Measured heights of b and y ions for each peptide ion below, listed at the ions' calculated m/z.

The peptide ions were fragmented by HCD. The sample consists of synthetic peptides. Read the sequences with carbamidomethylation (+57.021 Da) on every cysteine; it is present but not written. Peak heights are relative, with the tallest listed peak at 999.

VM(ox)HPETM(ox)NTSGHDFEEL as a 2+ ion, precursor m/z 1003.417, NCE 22
[247.1111:33] <b2>
[384.1700:288] <b3>
[537.2555:61] <y4>
[610.2654:39] <b5>
[677.7794:43] <b12^2>
[735.2928:241] <b13^2>
[789.3414:35] <y6>
[808.8270:261] <b14^2>
[811.8356:83] <y14^2>
[846.3629:66] <y7>
[858.3484:32] <b7>
[873.3483:508] <b15^2>
[880.3651:683] <y15^2>
[933.3948:61] <y8>
[937.8696:999] <b16^2>
[953.8828:40] <y16^2>
[1073.4391:58] <b9>
[1148.4855:27] <y10>
[1160.4711:46] <b10>
[1217.4926:46] <b11>
[1354.5514:40] <b12>
[1396.5685:44] <y12>
[1469.5784:47] <b13>
[1622.6639:427] <y14>
[1759.7228:65] <y15>

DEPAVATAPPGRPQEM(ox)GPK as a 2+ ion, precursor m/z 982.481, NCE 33
[147.1128:19] <y1>
[244.1656:32] <y2>
[245.0768:80] <b2>
[301.1870:68] <y3>
[342.1296:188] <b3>
[413.1667:393] <b4>
[448.2224:37] <y4>
[512.2351:296] <b5>
[583.2722:128] <b6>
[605.3058:247] <y11^2>
[640.8244:41] <y12^2>
[684.3199:95] <b7>
[726.8668:118] <y14^2>
[755.3570:101] <b8>
[776.4011:93] <y15^2>
[802.3763:41] <y7>
[860.4460:412] <y17^2>
[924.9673:102] <y18^2>
[1015.4990:21] <y9>
[1112.5518:76] <y10>
[1162.5851:39] <b12>
[1209.6045:999] <y11>
[1280.6416:162] <y12>
[1381.6892:185] <y13>
[1452.7263:223] <y14>

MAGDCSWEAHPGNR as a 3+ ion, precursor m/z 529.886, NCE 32
[175.1190:46] <y1>
[203.0849:201] <b2>
[222.1217:20] <y4^2>
[260.1064:44] <b3>
[289.1619:13] <y2>
[290.6512:21] <y5^2>
[326.1697:31] <y6^2>
[346.1833:49] <y3>
[375.1333:26] <b4>
[390.6910:25] <y7^2>
[443.2361:999] <y4>
[483.7307:99] <y8^2>
[527.2466:147] <y9^2>
[580.2950:265] <y5>
[607.2620:223] <y10^2>
[622.1960:6] <b6>
[651.3322:288] <y6>
[664.7755:83] <y11^2>
[693.2862:450] <y12^2>
[728.8047:345] <y13^2>
[780.3748:241] <y7>
[966.4540:136] <y8>
[1053.4861:97] <y9>
[1213.5167:11] <y10>

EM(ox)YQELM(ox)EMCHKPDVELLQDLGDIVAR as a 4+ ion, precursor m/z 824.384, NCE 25
[175.1190:70] <y1>
[246.1561:36] <y2>
[277.0853:50] <b2>
[345.2245:120] <y3>
[458.3085:125] <y4>
[493.7669:107] <y9^2>
[573.3355:222] <y5>
[630.3569:999] <y6>
[732.6420:53] <b17^3>
[743.4410:280] <y7>
[770.3367:117] <b18^3>
[813.0229:49] <b19^3>
[851.3652:145] <b20^3>
[858.4680:579] <y8>
[946.4094:49] <b23^3>
[986.5266:365] <y9>
[1098.4595:177] <b17^2>
[1155.0015:192] <b18^2>
[1276.5442:246] <b20^2>

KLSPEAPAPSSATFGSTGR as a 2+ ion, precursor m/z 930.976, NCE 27
[175.1190:40] <y1>
[242.1863:37] <b2>
[329.2183:223] <b3>
[477.2416:52] <y5>
[555.3137:161] <b5>
[618.3044:64] <y13^2>
[626.3508:421] <b6>
[766.8706:300] <y16^2>
[794.4407:121] <b8>
[810.3867:340] <y17^2>
[883.4268:46] <y9>
[1067.5116:330] <y11>
[1138.5487:72] <y12>
[1235.6014:999] <y13>
[1237.6423:93] <b13>
[1306.6385:172] <y14>
[1532.7340:303] <y16>
[1619.7660:58] <y17>

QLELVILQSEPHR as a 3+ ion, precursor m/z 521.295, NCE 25
[175.1190:90] <y1>
[205.1190:136] <y3^2>
[242.1499:264] <b2>
[312.1779:17] <y2>
[313.1562:86] <y5^2>
[371.1925:62] <b3>
[377.1855:300] <y6^2>
[409.2306:708] <y3>
[433.7276:692] <y7^2>
[484.2766:60] <b4>
[490.2696:877] <y8^2>
[538.2732:177] <y4>
[539.8038:760] <y9^2>
[583.3450:251] <b5>
[596.3458:402] <y10^2>
[625.3052:999] <y5>
[660.8671:461] <y11^2>
[696.4291:296] <b6>
[717.4092:27] <y12^2>
[753.3638:758] <y6>
[809.5131:47] <b7>
[866.4479:371] <y7>
[979.5320:131] <y8>
[1078.6003:17] <y9>